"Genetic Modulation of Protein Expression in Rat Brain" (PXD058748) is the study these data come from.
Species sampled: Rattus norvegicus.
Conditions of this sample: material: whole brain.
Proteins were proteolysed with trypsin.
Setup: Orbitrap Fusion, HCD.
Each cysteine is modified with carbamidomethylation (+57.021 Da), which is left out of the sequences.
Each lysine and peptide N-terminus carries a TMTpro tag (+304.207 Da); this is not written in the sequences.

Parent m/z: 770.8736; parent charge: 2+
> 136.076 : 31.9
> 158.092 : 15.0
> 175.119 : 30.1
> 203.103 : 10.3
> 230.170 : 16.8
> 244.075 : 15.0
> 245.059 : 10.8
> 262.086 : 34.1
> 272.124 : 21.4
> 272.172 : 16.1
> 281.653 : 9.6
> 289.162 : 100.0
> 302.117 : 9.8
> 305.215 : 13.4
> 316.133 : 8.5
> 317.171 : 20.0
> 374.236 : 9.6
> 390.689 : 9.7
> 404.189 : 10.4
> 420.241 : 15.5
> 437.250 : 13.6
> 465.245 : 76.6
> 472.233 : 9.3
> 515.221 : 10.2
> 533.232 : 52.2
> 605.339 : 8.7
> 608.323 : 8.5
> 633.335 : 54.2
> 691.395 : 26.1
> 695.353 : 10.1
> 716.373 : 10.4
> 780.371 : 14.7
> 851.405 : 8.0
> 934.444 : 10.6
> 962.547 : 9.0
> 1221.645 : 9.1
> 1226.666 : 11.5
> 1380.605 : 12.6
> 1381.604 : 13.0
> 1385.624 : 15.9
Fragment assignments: 175.119 y1; 289.162 y3; 404.189 y4; 533.232 y5; 608.323 b3; 695.353 b4; 158.092 y1-NH3; 515.221 y5-H2O; 305.215 tag ion
Best candidate: SSESVVDEDGGR
Estimated confidence: high, 99%
Mods: only the fixed ones
Theoretical neutral mass: 1539.7337 Da
Precursor error: -0.7 ppm
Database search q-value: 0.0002
Protein match: non-specific serine/threonine protein kinase (Mast3, A0A8I6A5R8)
Protein positions: 165-176
Protein's organism: Rattus norvegicus
Measured neutral mass: 1539.733 Da
Order not shown by the fragments: S1-E3, V5-D7